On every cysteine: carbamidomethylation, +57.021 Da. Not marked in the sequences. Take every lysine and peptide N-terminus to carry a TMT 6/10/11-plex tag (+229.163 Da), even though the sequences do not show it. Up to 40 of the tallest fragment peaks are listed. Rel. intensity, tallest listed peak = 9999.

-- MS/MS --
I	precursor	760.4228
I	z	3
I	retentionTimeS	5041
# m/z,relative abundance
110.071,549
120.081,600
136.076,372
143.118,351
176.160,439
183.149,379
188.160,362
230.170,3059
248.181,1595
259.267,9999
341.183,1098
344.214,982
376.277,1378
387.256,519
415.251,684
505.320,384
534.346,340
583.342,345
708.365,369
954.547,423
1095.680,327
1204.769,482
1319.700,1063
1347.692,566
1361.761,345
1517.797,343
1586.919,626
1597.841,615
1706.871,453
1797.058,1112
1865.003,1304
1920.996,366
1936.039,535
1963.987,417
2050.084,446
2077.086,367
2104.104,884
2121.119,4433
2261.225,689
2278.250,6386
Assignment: NAPAVWTLNEIGVETGK with a sodium ion in place of a proton (+21.982 Da); the site is not settled (fairly confident, 90%)
Protein match: Penicillin-binding protein 1F (pbpF, P38050); Residues: 416-432; Organism: Bacillus subtilis
Fragment matches: {"230.170": "intact tag", "344.214": "b1", "376.277": "y1", "387.256": "a2", "415.251": "b2", "534.346": "y3", "583.342": "b4", "1319.700": "a10", "1347.692": "b10", "1517.797": "b12", "1597.841": "y12", "1865.003": "y15", "1936.039": "y16"}

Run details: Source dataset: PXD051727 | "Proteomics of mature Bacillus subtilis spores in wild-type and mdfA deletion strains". The material is from Bacillus subtilis PY79. Conditions of this sample: strain: PY79; material: mature spores; extract: high pH reversed-phase peptide fraction; fraction: 5. Protease for the digest: trypsin. The measurements were made on Orbitrap Fusion.